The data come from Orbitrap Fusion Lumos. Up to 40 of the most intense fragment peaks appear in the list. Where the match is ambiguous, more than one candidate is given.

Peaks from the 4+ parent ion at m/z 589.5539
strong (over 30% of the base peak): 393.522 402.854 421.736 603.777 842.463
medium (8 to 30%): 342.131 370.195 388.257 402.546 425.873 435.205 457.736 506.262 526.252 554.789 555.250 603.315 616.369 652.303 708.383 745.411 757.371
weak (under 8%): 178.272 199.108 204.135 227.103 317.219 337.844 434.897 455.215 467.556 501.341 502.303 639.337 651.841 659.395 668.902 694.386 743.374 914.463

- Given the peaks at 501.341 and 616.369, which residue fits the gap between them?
  Delta = 115.028; match: aspartate (D) (residue mass 115.027).

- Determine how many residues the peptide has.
  It contains 21 residues.

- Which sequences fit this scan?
  KKGPRT(ph)PS(ph)PPPPIPEDIALGK [99%]

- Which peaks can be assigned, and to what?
  842.463 → y8
421.736 → y8²⁺
603.777 → b10²⁺
402.854 → b10³⁺
435.205 → b11³⁺
506.262 → b9-H3PO4²⁺
708.383 → b13-H3PO4²⁺
745.411 → y7
554.789 → b10-H3PO4²⁺
616.369 → y6
555.250 → b9²⁺
757.371 → b13²⁺
342.131 → int. PED
526.252 → int. PEDIA
457.736 → b8-H3PO4²⁺
388.257 → y4
652.303 → b11²⁺
603.315 → b11-H3PO4²⁺
639.337 → int. PEDIAL
914.463 → b8-H3PO4
204.135 → y2
317.219 → y3
467.556 → b12³⁺
199.108 → int. PE-CO
651.841 → b12-H3PO4²⁺
227.103 → int. PE
501.341 → y5
455.215 → int. IPED
502.303 → int. PPPPI

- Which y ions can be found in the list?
  y2, y3, y4, y5, y6, y7 and y8.

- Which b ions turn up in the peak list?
  b9, b10, b11, b12 and b13.